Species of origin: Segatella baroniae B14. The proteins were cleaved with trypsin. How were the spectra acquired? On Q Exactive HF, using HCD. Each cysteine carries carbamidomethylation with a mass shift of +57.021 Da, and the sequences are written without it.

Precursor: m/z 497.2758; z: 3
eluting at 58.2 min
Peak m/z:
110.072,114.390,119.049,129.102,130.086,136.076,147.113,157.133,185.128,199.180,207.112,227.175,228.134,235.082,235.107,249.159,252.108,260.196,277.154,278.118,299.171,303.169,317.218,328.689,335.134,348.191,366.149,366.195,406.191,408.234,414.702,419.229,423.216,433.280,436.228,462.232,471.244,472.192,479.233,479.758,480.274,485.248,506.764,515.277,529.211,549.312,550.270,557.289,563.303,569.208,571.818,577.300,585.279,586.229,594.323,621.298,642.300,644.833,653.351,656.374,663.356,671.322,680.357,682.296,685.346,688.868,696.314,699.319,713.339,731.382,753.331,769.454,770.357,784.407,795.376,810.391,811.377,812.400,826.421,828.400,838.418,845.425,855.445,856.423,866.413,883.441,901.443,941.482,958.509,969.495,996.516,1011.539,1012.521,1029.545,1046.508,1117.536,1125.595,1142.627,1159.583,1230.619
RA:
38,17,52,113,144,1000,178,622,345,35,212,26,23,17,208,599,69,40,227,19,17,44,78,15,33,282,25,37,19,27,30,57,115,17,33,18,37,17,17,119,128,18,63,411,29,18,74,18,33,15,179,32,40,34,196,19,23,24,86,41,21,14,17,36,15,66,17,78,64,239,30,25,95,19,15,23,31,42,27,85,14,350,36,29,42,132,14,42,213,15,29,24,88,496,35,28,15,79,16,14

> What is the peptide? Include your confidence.
LAYIALNHNYGIK
Probability: 99%
Next best: none close

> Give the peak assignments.
110.07 = immonium H, 129.10 = y1-H2O, 130.09 = y1-NH3, 136.08 = immonium Y, 147.11 = y1, 157.13 = a2, 185.13 = b2, 207.11 = internal-AY-CO, 228.13 = internal-LN, 235.11 = internal-AY, 249.16 = internal-YI-CO, 252.11 = internal-NH, 260.20 = y2, 277.15 = internal-YI, 299.17 = internal-ALN, 317.22 = y3, 335.13 = internal-NYG, 348.19 = b3, 366.15 = internal-NHN, 366.20 = y6(2+), 414.70 = y7-NH3(2+), 419.23 = internal-AYIA, 423.22 = y7(2+), 436.23 = internal-ALNH, 471.24 = y8-NH3(2+), 472.19 = internal-HNYG, 479.23 = internal-LNHN, 479.76 = y8(2+), 506.76 = y9-NH3(2+), 515.28 = y9(2+), 529.21 = internal-NHNY, 563.30 = y10-NH3(2+), 571.82 = y10(2+), 577.30 = y5-NH3, 594.32 = y5, 644.83 = y11-NH3(2+), 653.35 = y11(2+), 663.36 = b12-H2O(2+), 680.36 = y12-NH3(2+), 688.87 = y12(2+), 731.38 = y6, 828.40 = y7-NH3, 845.43 = y7, 941.48 = y8-NH3, 958.51 = y8, 1012.52 = y9-NH3, 1029.55 = y9, 1125.60 = y10-NH3, 1142.63 = y10, 1230.62 = b11

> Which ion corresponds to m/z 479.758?
The identity of the m/z 479.758 peak is y8(2+): the last 8 residues (LNHNYGIK), charge 2+.

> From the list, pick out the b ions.
b2, b3 and b11.

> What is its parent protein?
Sialic acid-specific 9-O-acetylesterase (PBR_0354, D8DY05), residues 364 to 376.